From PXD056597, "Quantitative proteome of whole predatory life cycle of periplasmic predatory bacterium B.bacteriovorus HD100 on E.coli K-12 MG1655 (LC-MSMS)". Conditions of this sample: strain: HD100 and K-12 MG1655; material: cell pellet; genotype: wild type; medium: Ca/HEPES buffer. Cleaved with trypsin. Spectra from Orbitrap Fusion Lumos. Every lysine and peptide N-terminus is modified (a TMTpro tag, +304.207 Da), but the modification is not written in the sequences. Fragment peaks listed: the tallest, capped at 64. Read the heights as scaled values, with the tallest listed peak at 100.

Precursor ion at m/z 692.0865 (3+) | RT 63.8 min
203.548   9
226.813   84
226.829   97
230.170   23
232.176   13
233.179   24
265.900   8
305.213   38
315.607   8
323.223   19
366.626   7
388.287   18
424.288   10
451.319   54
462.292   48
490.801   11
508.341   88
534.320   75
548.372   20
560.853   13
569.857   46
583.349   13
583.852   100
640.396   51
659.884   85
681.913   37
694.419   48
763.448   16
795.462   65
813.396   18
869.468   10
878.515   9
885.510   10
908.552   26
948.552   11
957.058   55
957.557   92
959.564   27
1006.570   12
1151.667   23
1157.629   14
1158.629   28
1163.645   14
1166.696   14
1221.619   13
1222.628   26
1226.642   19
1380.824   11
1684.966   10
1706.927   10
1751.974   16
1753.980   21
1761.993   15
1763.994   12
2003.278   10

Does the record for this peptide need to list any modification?
None to report.

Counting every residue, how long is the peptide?
11 residues in total.

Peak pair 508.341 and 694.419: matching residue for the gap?
The gap amounts to 186.078; the matching residue is tryptophan (W) at residue mass 186.079.

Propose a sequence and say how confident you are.
- KADGSVITWGK (0.99)

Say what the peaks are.
583.852 b6++, 508.341 y2, 534.320 b5++, 795.462 y4, 451.319 y1, 640.396 b7++, 462.292 b3++, 694.419 y3, 305.213 intact tag, 681.913 b8-H2O++, 908.552 y5, 1151.667 y8, 1166.696 b6, 490.801 b4++, 1380.824 b8

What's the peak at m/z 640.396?
m/z: 640.396 | Ion: b7++ | Description: the first 7 residues (KADGSVI), charge 2+

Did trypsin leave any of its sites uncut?
1 missed: after K1.

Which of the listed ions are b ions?
b3, b4, b5, b6, b7 and b8.